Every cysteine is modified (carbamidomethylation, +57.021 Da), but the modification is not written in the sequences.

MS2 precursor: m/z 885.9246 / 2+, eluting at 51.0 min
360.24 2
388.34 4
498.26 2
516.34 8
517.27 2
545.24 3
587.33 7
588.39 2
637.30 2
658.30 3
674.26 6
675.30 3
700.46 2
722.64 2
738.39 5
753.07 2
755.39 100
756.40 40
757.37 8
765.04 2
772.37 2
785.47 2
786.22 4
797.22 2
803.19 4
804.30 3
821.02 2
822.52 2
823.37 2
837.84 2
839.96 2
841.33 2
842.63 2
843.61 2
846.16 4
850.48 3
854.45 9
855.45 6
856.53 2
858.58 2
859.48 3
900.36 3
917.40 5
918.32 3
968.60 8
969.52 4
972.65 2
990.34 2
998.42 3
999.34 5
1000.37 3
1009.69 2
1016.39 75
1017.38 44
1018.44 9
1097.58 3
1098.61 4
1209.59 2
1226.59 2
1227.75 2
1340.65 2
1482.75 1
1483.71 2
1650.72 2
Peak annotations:
mz,ion
388.34,y3 +VNR
516.34,y4 +Q
587.33,y5 +A
658.30,y6 +A
755.39,y7 +P
854.45,y8 +V
968.60,y9 +N
1097.58,y10 +E
1226.59,y11 +E
1340.65,y12 +N
360.24,b3 +(+26)-FAD
545.24,b5 +AN
674.26,b6 +E
803.19,b7 +E
917.40,b8 +N
1016.39,b9 +V
738.39,y7-NH3
1209.59,y11-NH3
786.22,b7-NH3
900.36,b8-NH3
998.42,b9-H2O
999.34,b9-NH3
588.39,y5 13C
675.30,b6 13C
756.40,y7 13C
855.45,y8 13C
918.32,b8 13C
969.52,y9 13C
1000.37,b9-NH3 13C
1017.38,b9 13C
1227.75,y11 13C
Proposed sequence: (+26)-FADANEENVPAAQVNR [0.85]; other [0.15]
Theoretical neutral mass: 1769.8333 Da; Mass error: +0.8 ppm; Explained intensity: 82%; Cleavages seen: 11 of 15; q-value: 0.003; Taxon: Trypanosoma cruzi

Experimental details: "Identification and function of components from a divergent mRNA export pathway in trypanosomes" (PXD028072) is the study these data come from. Organism: Trypanosoma cruzi Dm28c. Sample details: strain: Dm28c; genotype: wild type. Digestion enzyme: trypsin. The mass spectrometer used for acquisition was LTQ Orbitrap XL ETD. The fragment scans are low resolution (about ±0.5 m/z).